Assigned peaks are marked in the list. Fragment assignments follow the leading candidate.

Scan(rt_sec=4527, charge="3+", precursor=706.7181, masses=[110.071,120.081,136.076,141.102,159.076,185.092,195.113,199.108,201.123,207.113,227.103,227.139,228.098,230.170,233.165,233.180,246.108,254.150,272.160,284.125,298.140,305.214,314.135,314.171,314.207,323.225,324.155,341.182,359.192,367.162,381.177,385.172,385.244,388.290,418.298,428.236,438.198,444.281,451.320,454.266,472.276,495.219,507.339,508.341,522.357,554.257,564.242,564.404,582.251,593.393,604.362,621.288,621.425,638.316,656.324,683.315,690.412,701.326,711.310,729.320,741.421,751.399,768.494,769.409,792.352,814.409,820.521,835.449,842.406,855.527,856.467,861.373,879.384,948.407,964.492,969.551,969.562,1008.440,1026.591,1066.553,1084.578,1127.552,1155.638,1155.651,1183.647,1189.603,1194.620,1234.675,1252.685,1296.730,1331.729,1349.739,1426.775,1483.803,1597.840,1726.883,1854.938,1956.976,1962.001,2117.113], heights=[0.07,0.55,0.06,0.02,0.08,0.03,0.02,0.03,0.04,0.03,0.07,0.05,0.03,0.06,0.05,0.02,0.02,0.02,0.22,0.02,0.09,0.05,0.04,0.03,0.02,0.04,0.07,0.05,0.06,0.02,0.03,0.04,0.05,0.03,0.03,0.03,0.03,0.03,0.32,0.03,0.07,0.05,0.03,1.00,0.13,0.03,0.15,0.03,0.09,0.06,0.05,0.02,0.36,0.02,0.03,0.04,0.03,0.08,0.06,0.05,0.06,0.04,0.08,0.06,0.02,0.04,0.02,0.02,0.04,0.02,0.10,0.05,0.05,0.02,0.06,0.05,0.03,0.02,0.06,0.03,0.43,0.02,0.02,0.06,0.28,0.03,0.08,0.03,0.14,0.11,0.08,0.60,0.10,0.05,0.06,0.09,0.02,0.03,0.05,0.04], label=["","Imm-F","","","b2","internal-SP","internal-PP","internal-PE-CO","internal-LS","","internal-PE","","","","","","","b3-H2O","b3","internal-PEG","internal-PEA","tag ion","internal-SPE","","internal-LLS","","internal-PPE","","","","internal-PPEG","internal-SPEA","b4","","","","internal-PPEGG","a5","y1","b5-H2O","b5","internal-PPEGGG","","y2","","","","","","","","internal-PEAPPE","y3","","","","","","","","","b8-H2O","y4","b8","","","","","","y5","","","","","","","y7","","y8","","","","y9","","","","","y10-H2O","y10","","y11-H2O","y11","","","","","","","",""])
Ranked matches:
* SALLSPEAPPEGGGSFLGK(tmtpro)	high, 99%
Modifications: a TMTpro tag on K19
Calculated monoisotopic mass: 2117.1329 Da
Bond coverage: 14 of 18
Protein match: Endonuclease domain containing 1 (Endod1, D3ZIP8)
Location: 312-330
Order not shown by the fragments: S1-A2, P6-A8

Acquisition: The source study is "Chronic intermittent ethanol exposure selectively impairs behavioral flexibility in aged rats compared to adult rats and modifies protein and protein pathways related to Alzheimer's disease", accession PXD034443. Sample organism: Rattus norvegicus. Sample details: material: hippocampus; time: young adult (8 weeks old at start); tmt mix: ethanol gavage and water gavage rats; fraction: 21. Digestion of the proteins employed trypsin. For these measurements the instrument was Q Exactive HF.